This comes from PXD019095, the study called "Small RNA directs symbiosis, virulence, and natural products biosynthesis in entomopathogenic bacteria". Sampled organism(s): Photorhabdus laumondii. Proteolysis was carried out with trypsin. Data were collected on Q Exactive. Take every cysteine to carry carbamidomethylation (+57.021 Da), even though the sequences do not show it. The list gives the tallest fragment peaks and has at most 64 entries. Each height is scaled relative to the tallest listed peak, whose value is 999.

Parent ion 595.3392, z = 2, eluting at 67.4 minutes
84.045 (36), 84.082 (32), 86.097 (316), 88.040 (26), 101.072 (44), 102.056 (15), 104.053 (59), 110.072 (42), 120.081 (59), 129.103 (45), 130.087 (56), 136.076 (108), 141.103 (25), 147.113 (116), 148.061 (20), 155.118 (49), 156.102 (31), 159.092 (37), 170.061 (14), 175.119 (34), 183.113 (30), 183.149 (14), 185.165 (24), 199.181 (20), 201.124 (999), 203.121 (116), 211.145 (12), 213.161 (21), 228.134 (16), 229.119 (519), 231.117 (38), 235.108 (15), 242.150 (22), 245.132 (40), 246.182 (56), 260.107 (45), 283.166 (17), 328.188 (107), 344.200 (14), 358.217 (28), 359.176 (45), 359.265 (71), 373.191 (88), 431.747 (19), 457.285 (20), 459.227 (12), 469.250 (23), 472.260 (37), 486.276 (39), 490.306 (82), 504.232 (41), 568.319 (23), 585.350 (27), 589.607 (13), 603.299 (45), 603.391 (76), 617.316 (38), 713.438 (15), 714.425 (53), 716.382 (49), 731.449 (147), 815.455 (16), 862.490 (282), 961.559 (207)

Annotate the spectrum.
147.113 y1 +K, 246.182 y2 +V, 359.265 y3 +L, 490.306 y4 +M, 603.391 y5 +L, 731.449 y6 +Q, 862.490 y7 +M, 431.747 y7++, 961.559 y8 +V, 229.119 b2 +DI, 328.188 b3 +V, 459.227 b4 +M, 129.103 y1-H2O, 130.087 y1-NH3, 714.425 y6-NH3, 88.040 a1, 201.124 a2, 185.165 internal IV-CO, 203.121 internal VM-CO, 213.161 internal IV, 231.117 internal VM, 242.150 internal QL, 245.132 internal LM, 260.107 internal MQ, 344.200 internal IVM, 358.217 internal LML, 359.176 internal VMQ, 373.191 internal MQL, 457.285 internal LMLV, 472.260 internal IVMQ, 486.276 internal QLML, 504.232 internal MQLM, 84.045 imm. Q-NH3, 84.082 imm. K-NH3, 86.097 imm. L/I, 101.072 imm. Q, 104.053 imm. M

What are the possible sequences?
DIVMQLMLVK (prob. 0.99)

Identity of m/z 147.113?
Identity of m/z 147.113: y1 - the last residue (K), charge 1+.

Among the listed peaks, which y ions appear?
y1, y2, y3, y4, y5, y6, y7 and y8.

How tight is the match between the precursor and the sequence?
Referenced to the computed m/z of 595.3378, the error is +2.4 ppm.

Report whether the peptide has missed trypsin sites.
Zero.